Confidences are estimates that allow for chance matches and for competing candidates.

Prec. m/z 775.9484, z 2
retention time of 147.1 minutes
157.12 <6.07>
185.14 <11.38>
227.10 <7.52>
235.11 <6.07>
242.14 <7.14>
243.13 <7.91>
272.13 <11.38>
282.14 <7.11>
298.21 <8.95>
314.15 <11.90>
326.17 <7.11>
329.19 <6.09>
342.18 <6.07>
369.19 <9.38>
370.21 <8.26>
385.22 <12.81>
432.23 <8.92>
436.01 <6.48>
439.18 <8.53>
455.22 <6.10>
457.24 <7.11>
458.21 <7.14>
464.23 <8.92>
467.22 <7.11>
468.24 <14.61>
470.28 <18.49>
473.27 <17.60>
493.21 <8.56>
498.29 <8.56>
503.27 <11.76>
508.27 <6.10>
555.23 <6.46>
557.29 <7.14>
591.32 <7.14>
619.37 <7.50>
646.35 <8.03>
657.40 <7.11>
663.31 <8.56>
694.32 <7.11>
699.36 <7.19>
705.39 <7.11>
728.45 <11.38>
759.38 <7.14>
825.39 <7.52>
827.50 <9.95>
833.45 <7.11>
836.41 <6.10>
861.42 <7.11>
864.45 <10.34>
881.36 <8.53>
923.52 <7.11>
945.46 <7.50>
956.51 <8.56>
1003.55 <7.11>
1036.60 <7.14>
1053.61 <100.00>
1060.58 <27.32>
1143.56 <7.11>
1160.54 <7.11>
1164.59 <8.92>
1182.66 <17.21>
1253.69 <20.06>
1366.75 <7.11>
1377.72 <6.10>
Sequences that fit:
#1 ALLAEPEVAAIGLGAR: 0.99
Elemental formula: C69H119N19O21; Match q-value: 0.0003; Neutral mass: 1549.882 Da
Fragment assignments:
298.21  b3
326.17  internal-PEV
473.27  y5
498.29  b5
657.40  y7
728.45  y8
827.50  y9
1053.61  y11
1182.66  y12
1253.69  y13
1366.75  y14

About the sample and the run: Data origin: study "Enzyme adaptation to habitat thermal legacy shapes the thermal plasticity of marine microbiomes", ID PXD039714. Conditions of this sample: organism: marine sediment microbial community; material: marine sediment proteome. Protease for the digest: trypsin. Instrument used: TripleTOF 5600.